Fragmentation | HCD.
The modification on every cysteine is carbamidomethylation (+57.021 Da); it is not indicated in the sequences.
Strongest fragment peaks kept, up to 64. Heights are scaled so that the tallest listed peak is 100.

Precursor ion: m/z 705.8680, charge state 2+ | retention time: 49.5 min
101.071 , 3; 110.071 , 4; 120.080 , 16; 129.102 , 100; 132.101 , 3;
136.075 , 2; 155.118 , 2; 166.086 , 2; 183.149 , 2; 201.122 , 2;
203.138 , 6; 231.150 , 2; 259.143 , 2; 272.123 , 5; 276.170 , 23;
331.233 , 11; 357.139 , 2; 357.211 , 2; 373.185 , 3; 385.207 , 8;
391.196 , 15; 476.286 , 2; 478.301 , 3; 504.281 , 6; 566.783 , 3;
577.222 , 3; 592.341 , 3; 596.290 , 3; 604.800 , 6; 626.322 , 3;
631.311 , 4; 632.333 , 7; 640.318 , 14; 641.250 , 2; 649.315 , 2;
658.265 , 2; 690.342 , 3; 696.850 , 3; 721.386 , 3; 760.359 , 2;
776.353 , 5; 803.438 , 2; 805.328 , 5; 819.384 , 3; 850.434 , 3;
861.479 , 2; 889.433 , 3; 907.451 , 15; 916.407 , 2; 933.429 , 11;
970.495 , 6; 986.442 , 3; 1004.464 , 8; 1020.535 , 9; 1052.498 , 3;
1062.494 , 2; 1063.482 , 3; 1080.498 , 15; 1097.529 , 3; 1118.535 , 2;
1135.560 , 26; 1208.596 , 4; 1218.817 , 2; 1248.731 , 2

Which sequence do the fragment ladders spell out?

The precursor m/z of 705.8680 at charge 2+ translates to a neutral mass of 1409.721 Da.

y series, C-terminal end first, starting from the mass of water plus a proton (19.018):
y1 132.101: +113.083 = L/I
y2 203.138: +71.037 = A
y3 331.233: +128.095 = K
y4 478.301: +147.068 = F
y5 592.341: +114.040 = N
y6 721.386: +129.045 = E
y7 850.434: +129.048 = E
y8 907.451: +57.017 = G
y9 1020.535: +113.084 = L/I
y10 1135.560: +115.025 = D
MH+ - last y ion: 275.17 = a gap that fits F + K (order open)

In the b series, reading runs from the N-terminus and begins at a proton (1.007):
b2 276.170: +275.163 = a gap that fits F + K (order open)
b3 391.196: +115.026 = D
b4 504.281: +113.085 = L/I
b? 690.342: +186.061 = a gap that fits W, or A + D, or E + G (order open)
b? 819.384: +129.042 = E
b? 933.429: +114.045 = N
b? 1080.498: +147.069 = F
b? 1208.596: +128.098 = K
What is left from the last b ion to MH+ less water: 184.12 = a gap that fits A + L/I (order open)

These singly charged ions give only part of the sequence: <275.163>DLGEENFKAL. Mass does not tell L from I, so L stands for either.

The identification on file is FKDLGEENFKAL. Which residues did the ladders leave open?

275.163 Da is FK, whose residues add up to 275.163.
Whole peptide: calculated 1409.719 Da, measured 1409.721.

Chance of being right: 99%
Fragment assignments: 120.080 Imm-F, 132.101 y1, 203.138 y2, 259.143 b2-NH3, 276.170 b2, 331.233 y3, 357.211 int KDL, 373.185 b3-H2O, 391.196 b3, 476.286 a4, 478.301 y4, 504.281 b4, 592.341 y5, 596.290 b10-NH3++, 604.800 b10++, 631.311 b11-H2O++, 632.333 y11++, 640.318 b11++, 690.342 b6, 721.386 y6, 819.384 b7, 850.434 y7, 889.433 y8-H2O, 907.451 y8, 916.407 b8-NH3, 933.429 b8, 1020.535 y9, 1052.498 a9, 1062.494 b9-H2O, 1080.498 b9, 1118.535 y10-NH3, 1135.560 y10, 1208.596 b10